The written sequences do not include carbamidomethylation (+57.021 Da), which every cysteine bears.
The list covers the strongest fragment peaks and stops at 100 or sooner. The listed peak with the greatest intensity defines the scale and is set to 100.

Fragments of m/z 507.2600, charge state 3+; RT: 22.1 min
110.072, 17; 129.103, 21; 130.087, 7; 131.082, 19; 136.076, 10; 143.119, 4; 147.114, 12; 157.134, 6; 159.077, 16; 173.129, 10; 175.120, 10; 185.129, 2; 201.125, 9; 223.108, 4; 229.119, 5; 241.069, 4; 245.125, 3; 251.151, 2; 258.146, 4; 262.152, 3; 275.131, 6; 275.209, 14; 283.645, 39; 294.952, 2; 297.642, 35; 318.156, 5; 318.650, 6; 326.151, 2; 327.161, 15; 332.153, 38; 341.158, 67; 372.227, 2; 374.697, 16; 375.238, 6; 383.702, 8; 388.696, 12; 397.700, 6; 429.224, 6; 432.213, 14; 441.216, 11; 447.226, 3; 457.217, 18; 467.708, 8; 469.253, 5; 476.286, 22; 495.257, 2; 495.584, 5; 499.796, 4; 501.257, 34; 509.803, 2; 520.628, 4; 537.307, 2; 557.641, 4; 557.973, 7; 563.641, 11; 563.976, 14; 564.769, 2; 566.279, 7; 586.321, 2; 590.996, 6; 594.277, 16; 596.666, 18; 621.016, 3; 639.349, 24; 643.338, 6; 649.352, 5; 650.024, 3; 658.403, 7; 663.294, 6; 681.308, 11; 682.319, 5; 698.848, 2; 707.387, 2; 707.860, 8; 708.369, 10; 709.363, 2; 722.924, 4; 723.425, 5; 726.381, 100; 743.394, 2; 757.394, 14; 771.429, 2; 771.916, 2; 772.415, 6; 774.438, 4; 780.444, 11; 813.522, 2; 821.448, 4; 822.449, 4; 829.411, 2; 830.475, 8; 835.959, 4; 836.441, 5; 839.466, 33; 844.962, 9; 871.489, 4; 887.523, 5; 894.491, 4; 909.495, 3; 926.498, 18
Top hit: N[+0.9840]RGQHSISYTLSR
Match confidence: 70%
Not ruled out: NRGQ[+0.9840]HSISYTLSR [30%]
Protein match: E3 ubiquitin-protein ligase pellino homolog 3 (PELI3, Q8N2H9)
Location: 122-134
Measured neutral mass: 1518.758 Da
Marked peaks, taking the likeliest candidate:
175.120: y1
262.152: y2
375.238: y3
476.286: y4
639.349: y5
726.381: y6
839.466: y7
926.498: y8
457.217: b4
594.277: b5
297.642: b5^2
681.308: b6
341.158: b6^2
397.700: b7^2
441.216: b8^2
245.125: y2-NH3
708.369: y6-H2O
821.448: y7-H2O
663.294: b6-H2O
332.153: b6-H2O^2
388.696: b7-H2O^2
432.213: b8-H2O^2
429.224: a4
566.279: a5
501.257: prec-H2O^3
173.129: internal SI-CO
201.125: internal SI
110.072: H immonium
136.076: Y immonium

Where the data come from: Sample organism: Homo sapiens. Note that fragmentation was by HCD.